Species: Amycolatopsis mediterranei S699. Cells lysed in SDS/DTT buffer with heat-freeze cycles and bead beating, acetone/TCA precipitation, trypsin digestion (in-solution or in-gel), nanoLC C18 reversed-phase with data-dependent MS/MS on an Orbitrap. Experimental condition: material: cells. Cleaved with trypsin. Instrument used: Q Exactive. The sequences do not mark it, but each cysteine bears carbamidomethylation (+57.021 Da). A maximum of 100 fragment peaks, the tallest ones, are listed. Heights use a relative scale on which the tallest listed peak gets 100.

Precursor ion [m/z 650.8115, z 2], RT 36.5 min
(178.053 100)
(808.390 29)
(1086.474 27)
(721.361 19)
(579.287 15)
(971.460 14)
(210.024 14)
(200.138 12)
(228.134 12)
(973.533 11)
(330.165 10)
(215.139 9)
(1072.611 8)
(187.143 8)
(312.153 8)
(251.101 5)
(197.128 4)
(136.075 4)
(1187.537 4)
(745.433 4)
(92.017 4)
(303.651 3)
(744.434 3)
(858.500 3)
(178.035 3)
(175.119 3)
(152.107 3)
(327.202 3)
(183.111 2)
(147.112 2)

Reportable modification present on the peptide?
Negative.

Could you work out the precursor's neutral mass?
1299.608 Da, calculated as (m/z − 1.00728) × 2.

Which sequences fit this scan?
LTDYSAAGFAER [0.99]

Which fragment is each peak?
175.12 = y1, 579.29 = y5, 721.36 = y7, 808.39 = y8, 971.46 = y9, 1086.47 = y10, 1187.54 = y11, 215.14 = b2, 330.17 = b3, 197.13 = b2-H2O, 312.15 = b3-H2O, 187.14 = a2, 251.10 = internal YS, 136.08 = imm Y

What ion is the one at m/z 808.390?
m/z 808.390 is due to y8, that is, the last 8 residues (SAAGFAER), charge 1+.

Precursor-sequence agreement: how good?
The computed m/z is 650.8120; the error is therefore -0.8 ppm.